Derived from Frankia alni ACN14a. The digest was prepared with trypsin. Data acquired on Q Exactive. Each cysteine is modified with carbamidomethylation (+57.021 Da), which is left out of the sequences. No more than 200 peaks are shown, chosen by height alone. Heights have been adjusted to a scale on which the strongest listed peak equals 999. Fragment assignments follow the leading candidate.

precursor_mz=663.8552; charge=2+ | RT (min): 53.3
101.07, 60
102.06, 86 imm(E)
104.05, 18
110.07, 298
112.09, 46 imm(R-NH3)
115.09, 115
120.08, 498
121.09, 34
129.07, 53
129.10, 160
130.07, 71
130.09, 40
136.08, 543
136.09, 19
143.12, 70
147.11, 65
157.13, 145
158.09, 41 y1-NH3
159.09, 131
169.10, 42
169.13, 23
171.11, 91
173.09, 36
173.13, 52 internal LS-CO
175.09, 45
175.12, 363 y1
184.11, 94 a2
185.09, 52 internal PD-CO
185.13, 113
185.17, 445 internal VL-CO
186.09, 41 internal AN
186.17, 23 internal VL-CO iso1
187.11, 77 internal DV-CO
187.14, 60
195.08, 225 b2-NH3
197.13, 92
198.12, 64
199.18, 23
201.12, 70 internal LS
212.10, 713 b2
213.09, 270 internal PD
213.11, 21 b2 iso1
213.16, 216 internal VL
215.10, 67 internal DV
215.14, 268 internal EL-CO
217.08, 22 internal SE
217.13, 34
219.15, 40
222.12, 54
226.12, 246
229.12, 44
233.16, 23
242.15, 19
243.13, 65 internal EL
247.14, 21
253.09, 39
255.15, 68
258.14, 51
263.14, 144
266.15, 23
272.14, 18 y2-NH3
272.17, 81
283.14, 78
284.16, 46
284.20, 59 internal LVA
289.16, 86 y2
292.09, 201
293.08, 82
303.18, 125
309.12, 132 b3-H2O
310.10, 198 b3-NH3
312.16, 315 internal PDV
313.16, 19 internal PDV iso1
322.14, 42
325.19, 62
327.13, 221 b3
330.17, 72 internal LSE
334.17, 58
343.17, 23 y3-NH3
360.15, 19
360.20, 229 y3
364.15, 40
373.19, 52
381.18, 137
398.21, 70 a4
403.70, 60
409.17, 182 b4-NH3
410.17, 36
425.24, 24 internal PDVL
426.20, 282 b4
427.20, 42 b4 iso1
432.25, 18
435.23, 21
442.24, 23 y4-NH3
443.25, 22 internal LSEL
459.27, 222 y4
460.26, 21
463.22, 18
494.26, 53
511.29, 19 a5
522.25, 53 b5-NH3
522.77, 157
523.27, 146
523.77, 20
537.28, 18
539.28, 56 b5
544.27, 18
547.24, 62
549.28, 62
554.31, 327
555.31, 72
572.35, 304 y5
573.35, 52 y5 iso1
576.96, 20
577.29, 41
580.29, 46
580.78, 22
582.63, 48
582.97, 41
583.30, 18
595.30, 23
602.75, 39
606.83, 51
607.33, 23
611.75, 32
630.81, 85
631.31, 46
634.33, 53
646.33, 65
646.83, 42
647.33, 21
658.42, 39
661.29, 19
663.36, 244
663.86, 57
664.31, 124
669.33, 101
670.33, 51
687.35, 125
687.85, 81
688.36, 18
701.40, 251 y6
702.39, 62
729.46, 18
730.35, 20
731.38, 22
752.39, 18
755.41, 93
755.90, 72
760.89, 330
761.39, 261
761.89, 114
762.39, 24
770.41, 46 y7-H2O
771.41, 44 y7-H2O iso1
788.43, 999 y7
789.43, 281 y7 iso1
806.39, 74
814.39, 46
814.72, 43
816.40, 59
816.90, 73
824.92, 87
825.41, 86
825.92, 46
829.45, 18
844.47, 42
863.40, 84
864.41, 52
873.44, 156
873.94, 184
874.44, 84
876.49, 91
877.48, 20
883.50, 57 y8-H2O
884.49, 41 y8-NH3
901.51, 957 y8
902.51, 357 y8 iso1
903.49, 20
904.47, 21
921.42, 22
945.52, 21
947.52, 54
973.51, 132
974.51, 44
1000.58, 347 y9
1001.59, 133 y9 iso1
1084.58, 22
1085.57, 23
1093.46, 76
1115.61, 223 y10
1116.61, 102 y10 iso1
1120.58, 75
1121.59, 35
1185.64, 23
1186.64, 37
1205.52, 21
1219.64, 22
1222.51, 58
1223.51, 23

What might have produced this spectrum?
NPDVLSELVANR
Probability: 0.99
Further peaks fit a co-eluting peptide: LGYFPNLTHAPALYGVEK (3+), giving y1 147.11, b2 171.11, b3 334.17, y4 432.25, y8 876.49, y9 947.52, y10 1084.58